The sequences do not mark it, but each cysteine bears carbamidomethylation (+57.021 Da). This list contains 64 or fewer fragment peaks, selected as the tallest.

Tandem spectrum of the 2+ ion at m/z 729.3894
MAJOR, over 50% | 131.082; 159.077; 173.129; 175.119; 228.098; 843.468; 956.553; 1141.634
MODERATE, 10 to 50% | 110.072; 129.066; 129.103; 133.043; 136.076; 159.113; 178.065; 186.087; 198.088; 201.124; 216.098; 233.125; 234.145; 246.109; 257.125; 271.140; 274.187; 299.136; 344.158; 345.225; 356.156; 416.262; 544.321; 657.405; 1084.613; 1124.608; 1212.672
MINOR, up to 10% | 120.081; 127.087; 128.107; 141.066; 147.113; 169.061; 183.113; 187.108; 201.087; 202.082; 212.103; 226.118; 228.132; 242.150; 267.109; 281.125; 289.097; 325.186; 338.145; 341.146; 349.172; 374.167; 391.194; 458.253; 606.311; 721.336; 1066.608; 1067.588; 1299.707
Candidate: SASAGQLDALQAAVR (prob. 0.99)
PTMs: none
Molecular formula: C60H104N20O22
Calculated mass: 1456.7634 Da
Explained intensity: 67%
Cleavages seen: 12 of 14
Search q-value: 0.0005
Precursor neutral mass: 1456.764 Da
Peak identities: y1 at 175.119 | y2 at 274.187 | y3 at 345.225 | y4 at 416.262 | y5 at 544.321 | y6 at 657.405 | y8 at 843.468 | y9 at 956.553 | y10 at 1084.613 | y11 at 1141.634 | y12 at 1212.672 | y13 at 1299.707 | b2 at 159.077 | b3 at 246.109 | b5 at 374.167 | y10-H2O at 1066.608 | y10-NH3 at 1067.588 | y11-NH3 at 1124.608 | b2-H2O at 141.066 | b3-H2O at 228.098 | b4-H2O at 299.136 | b5-H2O at 356.156 | a2 at 131.082 | int AG at 129.066 | int GQ at 186.087 | int SAG-H2O at 198.088 | int SAG at 216.098 | int QL at 242.150 | int AGQ at 257.125 | int QAA at 271.140 | int SAGQ at 344.158

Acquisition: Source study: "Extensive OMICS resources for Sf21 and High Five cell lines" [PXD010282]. Species listed for the study: Spodoptera frugiperda and Trichoplusia ni. Sample details: strain: Sf21; material: cells; extract: tryptic peptides, high pH reversed-phase prefractionated; method: MaxQuant Andromeda peak list, HCD FTMS. Protease for the digest: trypsin. Where isotope peaks gave a fragment's charge, it was converted to its singly charged m/z.